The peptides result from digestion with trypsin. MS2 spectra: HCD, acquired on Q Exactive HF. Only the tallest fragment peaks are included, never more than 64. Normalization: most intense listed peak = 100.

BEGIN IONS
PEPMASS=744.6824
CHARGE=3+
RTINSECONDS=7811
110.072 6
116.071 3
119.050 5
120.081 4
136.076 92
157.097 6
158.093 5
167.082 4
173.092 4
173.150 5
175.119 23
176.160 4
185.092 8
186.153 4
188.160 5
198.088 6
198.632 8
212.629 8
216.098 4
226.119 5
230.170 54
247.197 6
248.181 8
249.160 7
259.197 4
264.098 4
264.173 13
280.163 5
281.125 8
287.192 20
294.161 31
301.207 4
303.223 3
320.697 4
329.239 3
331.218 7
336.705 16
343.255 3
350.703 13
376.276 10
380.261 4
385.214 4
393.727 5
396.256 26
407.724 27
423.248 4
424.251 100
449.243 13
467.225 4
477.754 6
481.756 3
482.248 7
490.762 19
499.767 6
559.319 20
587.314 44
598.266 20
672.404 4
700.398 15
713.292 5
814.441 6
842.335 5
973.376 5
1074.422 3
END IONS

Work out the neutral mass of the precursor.
Evaluating 3 × (m/z − 1.00728) gives 2231.025 Da.

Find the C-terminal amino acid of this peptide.
R, arginine.

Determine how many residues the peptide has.
17 residues long.

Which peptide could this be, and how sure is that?
[TMT6plex]-GHYLNTTAATMEDMYER, 99%

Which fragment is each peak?
424.251 → b2
136.076 → immonium Y
230.170 → tag ion
587.314 → b3
294.161 → b3++
407.724 → b5++
396.256 → a2
175.119 → y1
598.266 → y4
287.192 → b1
559.319 → a3
700.398 → b4
350.703 → b4++
449.243 → b6-H2O++
212.629 → b2++
814.441 → b5
499.767 → b7-H2O++
110.072 → immonium H
198.088 → int NT-H2O
713.292 → y5
158.093 → y1-NH3
973.376 → y7
842.335 → y6
672.404 → a4
173.092 → int TA
259.197 → a1
216.098 → int NT
467.225 → y3
1074.422 → y8

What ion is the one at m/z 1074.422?
The peak at m/z 1074.422 belongs to y8, i.e. the last 8 residues (TMEDMYER), charge 1+.

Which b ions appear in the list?
b1, b2, b3, b4 and b5.